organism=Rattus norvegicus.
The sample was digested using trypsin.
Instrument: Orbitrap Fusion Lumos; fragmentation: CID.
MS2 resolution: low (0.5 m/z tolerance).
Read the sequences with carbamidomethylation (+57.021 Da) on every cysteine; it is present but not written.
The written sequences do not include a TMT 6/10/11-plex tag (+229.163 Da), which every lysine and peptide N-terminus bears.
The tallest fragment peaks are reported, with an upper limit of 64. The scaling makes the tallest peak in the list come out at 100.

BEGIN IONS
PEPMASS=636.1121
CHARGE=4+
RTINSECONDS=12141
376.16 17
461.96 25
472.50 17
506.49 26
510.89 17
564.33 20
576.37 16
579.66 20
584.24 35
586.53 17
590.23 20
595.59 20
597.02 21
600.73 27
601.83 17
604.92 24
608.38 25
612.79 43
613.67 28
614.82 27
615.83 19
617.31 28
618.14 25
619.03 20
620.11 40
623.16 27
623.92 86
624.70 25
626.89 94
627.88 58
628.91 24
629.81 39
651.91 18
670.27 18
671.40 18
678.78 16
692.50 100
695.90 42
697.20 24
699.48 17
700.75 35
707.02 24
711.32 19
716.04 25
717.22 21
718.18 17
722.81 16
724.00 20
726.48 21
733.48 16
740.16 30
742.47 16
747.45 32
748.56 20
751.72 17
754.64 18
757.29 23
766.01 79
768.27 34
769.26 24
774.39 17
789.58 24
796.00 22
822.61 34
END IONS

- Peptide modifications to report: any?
  No modifications to list.

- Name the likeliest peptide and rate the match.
  LQLLSNLFHGMDKNTPVR
Match confidence: 0.98
Also possible: -

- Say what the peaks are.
    623.92 y9 2+
  692.50 y10 2+
  766.01 y11 2+
  822.61 y12 2+
  584.24 b3
  742.47 b11 2+

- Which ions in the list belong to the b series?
  b3 and b11.

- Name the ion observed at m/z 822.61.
  m/z 822.61 represents y12 2+, namely the last 12 residues (LFHGMDKNTPVR), charge 2+.

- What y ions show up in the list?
  y9, y10, y11 and y12.